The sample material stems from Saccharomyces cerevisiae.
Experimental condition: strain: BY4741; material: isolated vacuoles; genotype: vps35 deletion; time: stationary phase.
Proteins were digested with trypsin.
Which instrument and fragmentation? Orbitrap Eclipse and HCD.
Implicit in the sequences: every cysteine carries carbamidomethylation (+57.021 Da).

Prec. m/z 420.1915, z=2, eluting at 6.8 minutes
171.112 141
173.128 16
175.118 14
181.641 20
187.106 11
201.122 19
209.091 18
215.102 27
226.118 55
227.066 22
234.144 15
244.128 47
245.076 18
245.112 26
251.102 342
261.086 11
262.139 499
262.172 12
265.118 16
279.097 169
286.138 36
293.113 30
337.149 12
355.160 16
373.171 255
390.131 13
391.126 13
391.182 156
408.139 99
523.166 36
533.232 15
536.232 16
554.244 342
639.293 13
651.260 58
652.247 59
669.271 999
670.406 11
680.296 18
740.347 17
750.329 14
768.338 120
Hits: {"AVDYEDK": "confident"}
Formula: C36H54N8O15 | Calculated mass: 838.3709 Da | Precursor error: -2.9 ppm | Explained intensity: 92% | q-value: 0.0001 | From protein: Vacuolar transporter chaperone complex subunit 4 (VTC4, P47075) | Organism: Saccharomyces cerevisiae | Observed mass: 838.368 Da
Identified fragments: 262.139: y2; 391.182: y3; 554.244: y4; 669.271: y5; 768.338: y6; 171.112: b2; 286.138: b3; 244.128: y2-H2O; 245.112: y2-NH3; 373.171: y3-H2O; 536.232: y4-H2O; 651.260: y5-H2O; 652.247: y5-NH3; 750.329: y6-H2O; 187.106: internal VD-CO; 215.102: internal VD; 227.066: internal ED-H2O; 245.076: internal ED; 251.102: internal DY-CO; 265.118: internal YE-CO; 279.097: internal DY; 293.113: internal YE; 390.131: internal DYE-H2O; 408.139: internal DYE; 523.166: internal DYED